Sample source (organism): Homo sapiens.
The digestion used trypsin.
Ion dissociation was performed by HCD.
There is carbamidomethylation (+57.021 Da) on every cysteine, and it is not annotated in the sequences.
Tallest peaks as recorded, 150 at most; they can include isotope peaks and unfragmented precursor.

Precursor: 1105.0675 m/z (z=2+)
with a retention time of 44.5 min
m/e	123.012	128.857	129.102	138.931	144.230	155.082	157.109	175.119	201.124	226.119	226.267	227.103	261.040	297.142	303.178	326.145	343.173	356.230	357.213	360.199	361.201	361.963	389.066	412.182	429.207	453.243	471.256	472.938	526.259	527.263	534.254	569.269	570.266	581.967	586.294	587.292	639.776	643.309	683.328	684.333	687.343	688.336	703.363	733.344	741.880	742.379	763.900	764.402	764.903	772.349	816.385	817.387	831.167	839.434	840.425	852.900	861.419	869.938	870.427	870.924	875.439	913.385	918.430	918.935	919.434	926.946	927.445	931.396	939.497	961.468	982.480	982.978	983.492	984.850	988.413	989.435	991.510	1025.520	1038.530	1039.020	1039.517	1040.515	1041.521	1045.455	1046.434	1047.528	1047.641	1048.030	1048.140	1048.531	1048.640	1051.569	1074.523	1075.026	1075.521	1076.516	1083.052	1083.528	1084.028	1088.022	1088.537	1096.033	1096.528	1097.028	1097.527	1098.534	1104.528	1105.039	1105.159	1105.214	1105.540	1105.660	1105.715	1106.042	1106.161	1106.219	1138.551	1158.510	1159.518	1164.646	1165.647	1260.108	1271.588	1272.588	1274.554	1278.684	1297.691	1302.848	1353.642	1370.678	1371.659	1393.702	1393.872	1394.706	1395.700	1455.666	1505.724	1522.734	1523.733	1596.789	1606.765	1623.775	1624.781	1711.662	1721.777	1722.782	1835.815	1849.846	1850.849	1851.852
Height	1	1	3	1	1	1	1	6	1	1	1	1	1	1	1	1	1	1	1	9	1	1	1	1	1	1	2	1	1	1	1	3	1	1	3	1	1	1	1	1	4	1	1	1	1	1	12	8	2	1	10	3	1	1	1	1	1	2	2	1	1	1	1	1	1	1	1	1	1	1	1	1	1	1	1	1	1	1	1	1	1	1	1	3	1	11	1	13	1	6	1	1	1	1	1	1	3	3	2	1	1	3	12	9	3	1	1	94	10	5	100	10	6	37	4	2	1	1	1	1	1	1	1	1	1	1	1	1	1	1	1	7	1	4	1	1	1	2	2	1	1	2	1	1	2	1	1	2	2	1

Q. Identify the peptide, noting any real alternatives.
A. DLKNPDRVLIGGDETPEGQR
Confidence: 0.99

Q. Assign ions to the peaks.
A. [(157.11, "y1-H2O"), (175.12, "y1"), (201.12, "a2"), (227.10, "int PE"), (303.18, "y2"), (343.17, "y3-NH3"), (356.23, "int LKN"), (357.21, "b3"), (360.20, "y3"), (361.20, "y3 isotope"), (412.18, "int PEGQ"), (453.24, "b4-H2O"), (471.26, "b4"), (569.27, "y5-NH3"), (586.29, "y5"), (587.29, "y5 isotope"), (687.34, "y6"), (763.90, "y14++"), (764.40, "y14++ isotope"), (764.90, "y14++ 2nd isotope"), (816.39, "y7"), (817.39, "y7 isotope"), (839.43, "b7"), (861.42, "y16-NH3++"), (869.94, "y16++"), (1045.46, "y10")]

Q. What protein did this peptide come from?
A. UDP-glucose 6-dehydrogenase (UGDH, O60701), residues 171 to 190.